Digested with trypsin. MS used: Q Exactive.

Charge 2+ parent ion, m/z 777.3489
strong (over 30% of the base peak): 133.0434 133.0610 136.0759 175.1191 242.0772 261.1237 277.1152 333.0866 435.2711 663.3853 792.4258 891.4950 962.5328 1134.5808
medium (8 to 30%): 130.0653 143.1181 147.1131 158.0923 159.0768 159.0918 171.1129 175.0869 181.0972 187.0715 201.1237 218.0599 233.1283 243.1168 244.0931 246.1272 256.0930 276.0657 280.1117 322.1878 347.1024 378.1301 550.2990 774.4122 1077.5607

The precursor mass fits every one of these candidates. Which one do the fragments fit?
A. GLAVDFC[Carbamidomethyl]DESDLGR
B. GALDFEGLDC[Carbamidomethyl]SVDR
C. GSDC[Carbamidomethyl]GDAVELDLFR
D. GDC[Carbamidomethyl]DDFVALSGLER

C
b and y ions matched: 2 for A, 1 for B, 10 for C and 2 for D.

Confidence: very strong
Fragment ions: 175.1191 -> y1 +R, 322.1878 -> y2 +F, 435.2711 -> y3 +L, 550.2990 -> y4 +D, 663.3853 -> y5 +L, 792.4258 -> y6 +E, 891.4950 -> y7 +V, 962.5328 -> y8 +A, 1077.5607 -> y9 +D, 1134.5808 -> y10 +G, 158.0923 -> y1-NH3, 774.4122 -> y6-H2O, 242.0772 -> b3-H2O, 143.1181 -> int. AV-CO, 159.0768 -> int. DA-CO, 171.1129 -> int. AV, 187.0715 -> int. DA, 218.0599 -> int. C[Carbamidomethyl]G, 244.0931 -> int. GDA, 276.0657 -> int. DC[Carbamidomethyl], 333.0866 -> int. DC[Carbamidomethyl]G, 133.0434 -> immonium C(cam)